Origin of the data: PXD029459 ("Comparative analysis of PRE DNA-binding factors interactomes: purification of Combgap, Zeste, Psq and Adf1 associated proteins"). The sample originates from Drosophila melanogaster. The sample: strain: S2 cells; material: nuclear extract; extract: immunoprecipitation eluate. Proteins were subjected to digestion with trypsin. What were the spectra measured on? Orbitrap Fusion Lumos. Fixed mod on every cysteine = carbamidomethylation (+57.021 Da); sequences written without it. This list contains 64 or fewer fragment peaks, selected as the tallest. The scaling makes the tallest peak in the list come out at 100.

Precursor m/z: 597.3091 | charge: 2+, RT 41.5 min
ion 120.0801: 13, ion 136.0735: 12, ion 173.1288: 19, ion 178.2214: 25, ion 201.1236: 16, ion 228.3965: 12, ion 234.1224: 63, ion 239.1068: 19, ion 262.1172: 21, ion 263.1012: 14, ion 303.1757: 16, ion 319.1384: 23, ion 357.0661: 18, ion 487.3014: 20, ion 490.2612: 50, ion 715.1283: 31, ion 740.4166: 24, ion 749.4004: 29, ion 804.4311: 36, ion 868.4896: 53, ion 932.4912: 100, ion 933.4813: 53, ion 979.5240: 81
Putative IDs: {"NFGAGM[Oxidation]LALGAR": 0.90}
PTMs: oxidation on M6; Formula: C51H84N16O15S; Calculated mass: 1192.6023 Da; Precursor error: +1.1 ppm; Share of listed intensity explained: 44%; Cleavages seen: 4 of 11
Interpreted peaks:
ion 120.0801: 13 = Imm-F, ion 136.0735: 12 = ?, ion 173.1288: 19 = ?, ion 178.2214: 25 = ?, ion 201.1236: 16 = ?, ion 228.3965: 12 = ?, ion 234.1224: 63 = a2, ion 239.1068: 19 = ?, ion 262.1172: 21 = b2, ion 263.1012: 14 = ?, ion 303.1757: 16 = y3, ion 319.1384: 23 = b3, ion 357.0661: 18 = ?, ion 487.3014: 20 = ?, ion 490.2612: 50 = ?, ion 715.1283: 31 = ?, ion 740.4166: 24 = ?, ion 749.4004: 29 = ?, ion 804.4311: 36 = y8, ion 868.4896: 53 = y10-CH4SO, ion 932.4912: 100 = y10, ion 933.4813: 53 = ?, ion 979.5240: 81 = ?